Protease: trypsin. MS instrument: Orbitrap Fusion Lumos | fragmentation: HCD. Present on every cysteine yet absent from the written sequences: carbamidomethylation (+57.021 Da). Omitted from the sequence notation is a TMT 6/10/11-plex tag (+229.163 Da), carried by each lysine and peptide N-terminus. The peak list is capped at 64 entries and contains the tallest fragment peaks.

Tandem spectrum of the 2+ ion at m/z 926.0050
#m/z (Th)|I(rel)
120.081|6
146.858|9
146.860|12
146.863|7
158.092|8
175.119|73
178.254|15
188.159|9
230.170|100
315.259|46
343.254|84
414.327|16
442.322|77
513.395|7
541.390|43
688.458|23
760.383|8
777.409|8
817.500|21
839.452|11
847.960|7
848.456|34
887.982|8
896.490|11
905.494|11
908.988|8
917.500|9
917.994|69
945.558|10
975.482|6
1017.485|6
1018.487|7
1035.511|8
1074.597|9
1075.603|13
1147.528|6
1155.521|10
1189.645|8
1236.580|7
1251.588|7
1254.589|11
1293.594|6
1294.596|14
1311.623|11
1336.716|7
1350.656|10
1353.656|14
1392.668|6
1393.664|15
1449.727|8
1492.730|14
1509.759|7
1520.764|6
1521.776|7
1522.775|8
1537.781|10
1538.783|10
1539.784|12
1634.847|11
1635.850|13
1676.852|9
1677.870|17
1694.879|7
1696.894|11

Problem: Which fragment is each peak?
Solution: 175.12: y1, 777.41: y6, 343.25: b1, 442.32: b2, 541.39: b3, 688.46: b4, 817.50: b5, 945.56: b6, 1074.60: b7, 158.09: y1-NH3, 760.38: y6-NH3, 1017.49: y8-NH3, 1293.59: y10-NH3, 1392.67: y11-NH3, 315.26: a1, 414.33: a2, 513.40: a3, 917.50: precursor-NH3²⁺, 120.08: Imm-F, 230.17: whole tag, 1018.49: y8-NH3+i

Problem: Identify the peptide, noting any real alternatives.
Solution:
1. LVVFEQENFQGRR (99%)

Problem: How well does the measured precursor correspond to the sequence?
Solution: The calculated m/z is 926.0074, so the error is -2.6 ppm.

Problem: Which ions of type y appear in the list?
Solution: y1 and y6.

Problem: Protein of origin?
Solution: Beta-crystallin B1 (CRYBB1, P07318, Bos taurus), residues 62 to 74.